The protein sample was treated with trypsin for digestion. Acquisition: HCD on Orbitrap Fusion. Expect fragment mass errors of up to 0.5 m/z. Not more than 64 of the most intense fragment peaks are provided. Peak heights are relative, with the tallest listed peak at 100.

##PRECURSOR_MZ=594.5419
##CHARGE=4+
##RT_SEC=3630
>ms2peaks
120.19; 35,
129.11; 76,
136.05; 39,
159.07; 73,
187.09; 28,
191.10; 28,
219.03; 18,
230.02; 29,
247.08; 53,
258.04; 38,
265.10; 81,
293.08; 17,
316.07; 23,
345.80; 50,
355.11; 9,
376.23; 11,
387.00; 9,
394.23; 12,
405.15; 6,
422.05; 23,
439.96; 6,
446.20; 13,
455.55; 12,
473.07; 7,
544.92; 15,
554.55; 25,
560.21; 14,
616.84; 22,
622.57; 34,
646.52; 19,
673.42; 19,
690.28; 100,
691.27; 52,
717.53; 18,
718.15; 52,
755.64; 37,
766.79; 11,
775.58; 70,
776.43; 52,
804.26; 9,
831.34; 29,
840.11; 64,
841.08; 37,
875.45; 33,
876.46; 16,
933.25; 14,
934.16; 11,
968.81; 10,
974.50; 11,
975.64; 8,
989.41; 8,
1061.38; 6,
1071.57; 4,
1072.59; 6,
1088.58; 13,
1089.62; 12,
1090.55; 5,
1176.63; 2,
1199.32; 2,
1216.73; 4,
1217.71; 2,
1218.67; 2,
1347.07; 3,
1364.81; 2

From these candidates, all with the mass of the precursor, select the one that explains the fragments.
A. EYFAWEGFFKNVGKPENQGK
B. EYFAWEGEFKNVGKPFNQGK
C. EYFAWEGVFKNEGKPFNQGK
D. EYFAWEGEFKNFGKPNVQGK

Option B.

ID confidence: 99%
Labelled peaks:
446.20,y4+
690.28,y6+ +PF
345.80,y6++
875.45,y8+ +GK
974.50,y9+ +V
1088.58,y10+ +N
544.92,y10++
1216.73,y11+ +K
455.55,y12+++ +F
775.58,y14++ +GE
840.11,y15++ +E
933.25,y16++ +W
622.57,y16+++
968.81,y17++ +A
293.08,b2+ +EY
439.96,b3+ +F
129.11,y1-H2O+
187.09,y2-NH3+
1071.57,y10-NH3+
422.05,b3-H2O+
265.10,a2+
673.42,y6-NH3+ or y12-H2O++
120.19,immonium F
136.05,immonium Y
159.07,immonium W
691.27,y6+ isotope
876.46,y8+ isotope
975.64,y9+ isotope
1217.71,y11+ isotope